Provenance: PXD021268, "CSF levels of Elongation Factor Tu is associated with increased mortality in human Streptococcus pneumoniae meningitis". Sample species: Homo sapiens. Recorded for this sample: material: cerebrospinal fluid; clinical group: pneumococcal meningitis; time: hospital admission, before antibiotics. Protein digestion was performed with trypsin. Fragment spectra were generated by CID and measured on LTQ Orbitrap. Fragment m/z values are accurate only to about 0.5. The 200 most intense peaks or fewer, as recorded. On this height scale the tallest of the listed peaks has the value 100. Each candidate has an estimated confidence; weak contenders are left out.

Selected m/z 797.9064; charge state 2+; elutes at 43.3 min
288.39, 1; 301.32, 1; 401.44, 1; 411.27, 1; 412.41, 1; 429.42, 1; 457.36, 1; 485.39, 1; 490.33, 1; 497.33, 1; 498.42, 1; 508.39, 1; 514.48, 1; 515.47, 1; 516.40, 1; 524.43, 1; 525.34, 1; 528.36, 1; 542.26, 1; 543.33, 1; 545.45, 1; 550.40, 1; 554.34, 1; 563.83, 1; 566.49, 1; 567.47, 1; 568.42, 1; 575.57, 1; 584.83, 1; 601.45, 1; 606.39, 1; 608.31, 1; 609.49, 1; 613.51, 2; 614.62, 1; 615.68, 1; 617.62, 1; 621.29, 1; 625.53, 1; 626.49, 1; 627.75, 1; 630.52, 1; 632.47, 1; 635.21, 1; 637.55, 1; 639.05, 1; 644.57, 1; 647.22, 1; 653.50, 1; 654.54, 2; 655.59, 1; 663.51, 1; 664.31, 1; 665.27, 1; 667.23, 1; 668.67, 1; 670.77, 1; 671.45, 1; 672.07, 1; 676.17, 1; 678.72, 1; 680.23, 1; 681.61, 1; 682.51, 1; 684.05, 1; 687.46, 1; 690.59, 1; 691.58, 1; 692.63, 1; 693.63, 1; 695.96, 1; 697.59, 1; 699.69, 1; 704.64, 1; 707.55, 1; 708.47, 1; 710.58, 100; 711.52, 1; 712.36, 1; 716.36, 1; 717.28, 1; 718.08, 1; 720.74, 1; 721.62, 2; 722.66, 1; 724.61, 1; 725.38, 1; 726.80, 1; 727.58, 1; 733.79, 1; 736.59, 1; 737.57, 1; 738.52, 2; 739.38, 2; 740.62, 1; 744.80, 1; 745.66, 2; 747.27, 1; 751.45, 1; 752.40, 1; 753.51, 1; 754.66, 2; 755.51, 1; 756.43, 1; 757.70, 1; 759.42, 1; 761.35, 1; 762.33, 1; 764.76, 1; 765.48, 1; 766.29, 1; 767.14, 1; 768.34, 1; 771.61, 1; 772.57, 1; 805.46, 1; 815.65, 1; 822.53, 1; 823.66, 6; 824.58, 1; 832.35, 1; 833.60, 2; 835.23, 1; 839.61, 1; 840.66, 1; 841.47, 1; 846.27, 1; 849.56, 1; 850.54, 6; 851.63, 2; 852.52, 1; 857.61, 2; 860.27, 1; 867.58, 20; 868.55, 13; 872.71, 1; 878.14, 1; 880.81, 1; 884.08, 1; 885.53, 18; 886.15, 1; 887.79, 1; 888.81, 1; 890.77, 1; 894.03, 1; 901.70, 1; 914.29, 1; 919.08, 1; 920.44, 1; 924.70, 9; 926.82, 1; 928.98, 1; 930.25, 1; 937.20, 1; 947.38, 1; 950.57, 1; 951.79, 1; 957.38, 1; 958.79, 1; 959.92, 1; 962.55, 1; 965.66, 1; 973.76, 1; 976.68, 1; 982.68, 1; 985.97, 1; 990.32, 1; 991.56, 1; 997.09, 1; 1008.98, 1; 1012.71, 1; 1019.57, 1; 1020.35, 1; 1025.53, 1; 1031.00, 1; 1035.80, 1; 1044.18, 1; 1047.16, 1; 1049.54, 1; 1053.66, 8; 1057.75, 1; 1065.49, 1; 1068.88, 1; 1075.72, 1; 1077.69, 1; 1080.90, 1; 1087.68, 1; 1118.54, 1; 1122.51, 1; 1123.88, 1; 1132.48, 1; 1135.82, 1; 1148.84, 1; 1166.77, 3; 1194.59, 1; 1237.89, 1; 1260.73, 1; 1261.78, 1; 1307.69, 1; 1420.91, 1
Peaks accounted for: 710.58 is y6+; 867.58 is b8-H2O+; 885.53 is b8+; 924.70 is y8+; 1053.66 is y9+; 823.66 is y7+; 1166.77 is y10+; 711.52 is y6+ M+1; 824.58 is y7+ M+1
First choice: GENQLETLPPDLLR
P(correct): 99%
Modifications: none
Calculated mass: 1593.8362 Da
Backbone bonds with an ion: 5 of 13
Source protein: Leucine-rich alpha-2-glycoprotein (LRG1, P02750)
Termini: one end was not made by the enzyme